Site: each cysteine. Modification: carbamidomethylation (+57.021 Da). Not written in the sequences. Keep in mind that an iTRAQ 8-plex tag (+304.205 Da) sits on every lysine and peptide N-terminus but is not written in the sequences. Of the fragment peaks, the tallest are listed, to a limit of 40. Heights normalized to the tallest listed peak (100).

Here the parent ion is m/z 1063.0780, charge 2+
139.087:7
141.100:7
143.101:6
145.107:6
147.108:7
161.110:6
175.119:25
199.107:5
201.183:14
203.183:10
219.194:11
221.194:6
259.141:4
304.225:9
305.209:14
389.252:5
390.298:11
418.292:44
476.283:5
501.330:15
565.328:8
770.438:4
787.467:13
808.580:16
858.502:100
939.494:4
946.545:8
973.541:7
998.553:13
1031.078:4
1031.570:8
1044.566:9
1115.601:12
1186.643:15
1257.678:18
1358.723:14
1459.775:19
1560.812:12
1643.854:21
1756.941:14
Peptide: LM(+15.99)TTTAAAADAPTLSLTR
Match probability: 99%
Modifications: oxidation on M2
Matched intensity: 70%
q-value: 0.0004
Protein: Uncharacterized protein (PHATRDRAFT_43322, B7FRV5)
Order not fixed by the main ion series: P12-L14, L16-T17
Interpreted peaks:
175.119 → y1
389.252 → y3
476.283 → y4
787.467 → y7
858.502 → y8
973.541 → y9
1044.566 → y10
1115.601 → y11
1186.643 → y12
1257.678 → y13
1358.723 → y14
1459.775 → y15
1560.812 → y16
418.292 → b1
565.328 → b2
259.141 → y2-NH3
770.438 → y7-NH3
1643.854 → y17-CH4SO
501.330 → b2-CH4SO
946.545 → b7-CH4SO
390.298 → a1
1031.078 → parent-CH4SO++
199.107 → internal PT

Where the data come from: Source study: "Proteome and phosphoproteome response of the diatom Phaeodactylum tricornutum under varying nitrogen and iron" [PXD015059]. The biological material was derived from Phaeodactylum tricornutum. Conditions of this sample: material: cells. Proteins were cut into peptides with trypsin. The instrument in this experiment was LTQ Orbitrap Velos.